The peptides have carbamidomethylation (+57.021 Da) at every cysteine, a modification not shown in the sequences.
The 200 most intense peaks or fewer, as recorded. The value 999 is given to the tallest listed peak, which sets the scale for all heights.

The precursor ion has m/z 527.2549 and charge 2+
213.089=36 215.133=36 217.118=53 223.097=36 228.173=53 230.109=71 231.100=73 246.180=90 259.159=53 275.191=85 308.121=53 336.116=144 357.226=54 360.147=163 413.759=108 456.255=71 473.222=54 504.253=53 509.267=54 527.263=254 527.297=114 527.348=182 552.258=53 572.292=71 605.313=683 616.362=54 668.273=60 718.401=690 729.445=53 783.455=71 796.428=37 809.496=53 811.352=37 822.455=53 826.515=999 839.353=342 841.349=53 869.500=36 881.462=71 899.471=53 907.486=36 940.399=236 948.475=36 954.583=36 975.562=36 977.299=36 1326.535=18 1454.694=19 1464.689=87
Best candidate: DGYITEEVK
Conf.: 95%
Mods: none | Elemental formula: C46H72N10O18 | Theoretical neutral mass: 1052.5026 Da | Cleavages seen: 4 of 8 | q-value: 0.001 | Stretches of unproven order: D1-G2, T5-E7, V8-K9
Matched peaks: y2 246.180, a3 308.121, b3 336.116, ITEE internal 473.222, y5 605.313, y6 718.401, y7 881.462

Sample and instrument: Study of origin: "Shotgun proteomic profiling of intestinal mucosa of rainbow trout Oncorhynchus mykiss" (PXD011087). Sample: Oncorhynchus mykiss. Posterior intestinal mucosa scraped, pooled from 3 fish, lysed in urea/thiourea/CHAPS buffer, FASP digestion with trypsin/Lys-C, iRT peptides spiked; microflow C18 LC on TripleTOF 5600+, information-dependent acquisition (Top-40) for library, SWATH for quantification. Digestion protease: trypsin. Note that the instrument was TripleTOF 5600.